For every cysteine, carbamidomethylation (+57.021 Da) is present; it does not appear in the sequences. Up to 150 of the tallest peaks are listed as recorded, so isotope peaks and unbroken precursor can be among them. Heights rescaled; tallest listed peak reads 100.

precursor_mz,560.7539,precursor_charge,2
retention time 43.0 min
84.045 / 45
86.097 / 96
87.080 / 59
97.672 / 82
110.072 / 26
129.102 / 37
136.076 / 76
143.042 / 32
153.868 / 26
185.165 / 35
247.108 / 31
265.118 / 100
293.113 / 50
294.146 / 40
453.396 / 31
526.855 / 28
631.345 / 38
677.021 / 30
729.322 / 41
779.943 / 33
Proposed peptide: EYVAYSNM[Oxidation]K [probable]
Modified residues: oxidation on M8 | Share of listed intensity explained: 41% | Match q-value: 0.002 | Protein match: Enoyl-CoA hydratase/isomerase domain-containing protein (LtaPh_3633800, A0A640KUU3) | Taxon: Leishmania tarentolae | Measured neutral mass: 1119.493 Da | Order not shown by the fragments: E1-Y2, A4-N7, M8-K9
Ion assignments:
84.05 E-18 immonium
129.10 y1-18
136.08 Y immonium
265.12 a2
293.11 b2
294.15 y2
729.32 y6

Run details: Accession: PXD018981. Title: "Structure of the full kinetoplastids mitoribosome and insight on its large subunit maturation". Species in the dataset: Leishmania tarentolae and Trypanosoma cruzi cruzi. Peptides were generated by digestion with trypsin. Instrument | Q Exactive.